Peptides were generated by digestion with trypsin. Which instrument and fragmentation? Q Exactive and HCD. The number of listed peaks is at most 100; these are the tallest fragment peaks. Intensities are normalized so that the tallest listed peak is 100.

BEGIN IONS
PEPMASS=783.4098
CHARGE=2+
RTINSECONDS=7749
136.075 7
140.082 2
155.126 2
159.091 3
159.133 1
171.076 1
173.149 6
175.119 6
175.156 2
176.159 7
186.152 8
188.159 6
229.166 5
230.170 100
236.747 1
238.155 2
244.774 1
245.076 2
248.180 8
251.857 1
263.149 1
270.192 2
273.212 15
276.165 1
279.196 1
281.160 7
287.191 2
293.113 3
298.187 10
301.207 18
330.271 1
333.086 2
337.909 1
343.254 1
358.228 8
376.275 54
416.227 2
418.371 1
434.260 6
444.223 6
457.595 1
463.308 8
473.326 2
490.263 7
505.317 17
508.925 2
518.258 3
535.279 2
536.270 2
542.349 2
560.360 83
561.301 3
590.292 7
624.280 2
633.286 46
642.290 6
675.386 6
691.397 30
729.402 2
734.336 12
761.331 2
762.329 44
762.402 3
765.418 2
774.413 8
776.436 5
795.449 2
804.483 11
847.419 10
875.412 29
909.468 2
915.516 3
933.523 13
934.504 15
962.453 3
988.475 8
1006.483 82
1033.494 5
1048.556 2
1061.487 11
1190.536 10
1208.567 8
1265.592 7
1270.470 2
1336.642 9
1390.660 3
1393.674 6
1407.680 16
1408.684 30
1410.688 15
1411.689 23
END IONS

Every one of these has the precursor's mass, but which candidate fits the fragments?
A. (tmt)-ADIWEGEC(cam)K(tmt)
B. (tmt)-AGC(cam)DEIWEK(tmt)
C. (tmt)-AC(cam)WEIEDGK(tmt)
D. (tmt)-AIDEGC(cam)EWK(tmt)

Final answer: B, (tmt)-AGC(cam)DEIWEK(tmt). Matching the b and y ions to the spectrum gives 5 for A, 15 for B, 4 for C and 6 for D.

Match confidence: probable
Marked peaks:
376.275	y1
505.317	y2
691.397	y3
804.483	y4
933.523	y5
1048.556	y6
1265.592	y8
301.207	b1
358.228	b2
518.258	b3
633.286	b4
762.329	b5
875.412	b6
1061.487	b7
1190.536	b8
915.516	y5-H2O
273.212	a1
490.263	a3
734.336	a5
847.419	a6
1033.494	a7
333.086	internal GC(cam)D
159.091	imm. W
230.170	intact tag